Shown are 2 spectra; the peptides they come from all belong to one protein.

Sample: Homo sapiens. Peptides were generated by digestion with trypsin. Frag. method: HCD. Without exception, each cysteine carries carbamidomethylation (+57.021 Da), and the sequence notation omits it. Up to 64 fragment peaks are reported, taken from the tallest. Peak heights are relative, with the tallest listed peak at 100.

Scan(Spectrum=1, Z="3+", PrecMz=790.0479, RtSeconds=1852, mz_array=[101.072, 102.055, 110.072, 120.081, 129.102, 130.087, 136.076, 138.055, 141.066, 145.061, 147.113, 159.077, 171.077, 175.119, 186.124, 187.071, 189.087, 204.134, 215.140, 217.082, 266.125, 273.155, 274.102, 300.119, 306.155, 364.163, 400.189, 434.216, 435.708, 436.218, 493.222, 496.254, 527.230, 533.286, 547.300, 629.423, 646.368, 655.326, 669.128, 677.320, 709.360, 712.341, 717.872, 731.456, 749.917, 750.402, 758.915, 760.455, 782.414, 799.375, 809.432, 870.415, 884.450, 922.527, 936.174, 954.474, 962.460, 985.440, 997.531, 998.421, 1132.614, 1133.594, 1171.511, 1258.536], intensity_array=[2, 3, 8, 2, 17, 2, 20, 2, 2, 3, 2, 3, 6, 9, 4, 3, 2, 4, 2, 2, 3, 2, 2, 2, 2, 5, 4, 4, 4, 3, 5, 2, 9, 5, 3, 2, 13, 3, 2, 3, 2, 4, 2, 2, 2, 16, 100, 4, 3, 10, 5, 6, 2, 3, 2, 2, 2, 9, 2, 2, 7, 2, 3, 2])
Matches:
* IPAHQVLYSTSGEN(+0.98)ASGKYCGK (98%)
What each peak is: 136.076 -> imm(Y) | 129.102 -> y1-H2O | 646.368 -> b6 | 799.375 -> y7 | 527.230 -> y4 | 985.440 -> y9 | 110.072 -> imm(H) | 870.415 -> y8 | 364.163 -> y3 | 533.286 -> PAHQV internal | 493.222 -> y9²⁺ | 186.124 -> y2-H2O | 435.708 -> y8²⁺ | 400.189 -> y7²⁺ | 204.134 -> y2 | 712.341 -> y6 | 434.216 -> PAHQ internal | 547.300 -> b5 | 922.527 -> b8 | 1171.511 -> y11 | 102.055 -> imm(E) | 436.218 -> SGKY internal | 655.326 -> y5 | 101.072 -> imm(Q) | 130.087 -> y1-NH3 | 147.113 -> y1 | 274.102 -> SGE internal | 306.155 -> PAH internal | 1258.536 -> y12 | 273.155 -> SGK internal

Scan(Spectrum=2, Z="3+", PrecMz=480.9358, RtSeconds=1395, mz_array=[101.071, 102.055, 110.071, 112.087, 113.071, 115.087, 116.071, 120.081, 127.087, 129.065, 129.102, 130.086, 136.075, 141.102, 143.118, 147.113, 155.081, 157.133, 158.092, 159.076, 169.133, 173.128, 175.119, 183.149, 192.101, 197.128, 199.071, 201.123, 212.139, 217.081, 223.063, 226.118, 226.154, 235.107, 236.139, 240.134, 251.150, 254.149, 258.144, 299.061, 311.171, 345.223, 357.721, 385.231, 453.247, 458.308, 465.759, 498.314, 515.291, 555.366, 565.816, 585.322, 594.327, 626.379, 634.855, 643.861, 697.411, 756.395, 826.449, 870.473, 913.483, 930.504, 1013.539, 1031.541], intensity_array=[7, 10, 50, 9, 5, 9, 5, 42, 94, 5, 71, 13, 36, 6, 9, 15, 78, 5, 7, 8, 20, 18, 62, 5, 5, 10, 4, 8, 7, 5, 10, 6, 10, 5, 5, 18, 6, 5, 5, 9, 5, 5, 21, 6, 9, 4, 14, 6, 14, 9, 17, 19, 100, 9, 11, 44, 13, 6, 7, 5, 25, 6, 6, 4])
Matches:
* GPVGTVSEAQLARR (99%)
What each peak is: 594.327 -> y11²⁺ | 127.087 -> a2 | 155.081 -> b2 | 175.119 -> y1 | 643.861 -> y12²⁺ | 913.483 -> y8-NH3 | 357.721 -> y6²⁺ | 169.133 -> PV-CO internal | 585.322 -> y11-H2O²⁺ | 240.134 -> VGT-H2O internal | 173.128 -> TV-CO internal | 565.816 -> y10²⁺ | 515.291 -> y9²⁺ | 465.759 -> y8²⁺ | 697.411 -> y6-NH3 | 634.855 -> y12-H2O²⁺ | 102.055 -> imm(E) | 226.154 -> a3 | 197.128 -> PV internal | 112.087 -> imm(R-NH3) | 159.076 -> GT internal | 201.123 -> TV internal | 826.449 -> y7-NH3 | 101.071 -> imm(Q) | 158.092 -> y1-NH3 | 930.504 -> y8 | 498.314 -> y4-NH3 | 385.231 -> y3-NH3 | 217.081 -> SE internal | 258.144 -> VGT internal | 236.139 -> b3-H2O | 311.171 -> b4 | 254.149 -> b3 | 199.071 -> SE-H2O internal

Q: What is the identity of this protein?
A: Myoferlin (MYOF, Q9NZM1).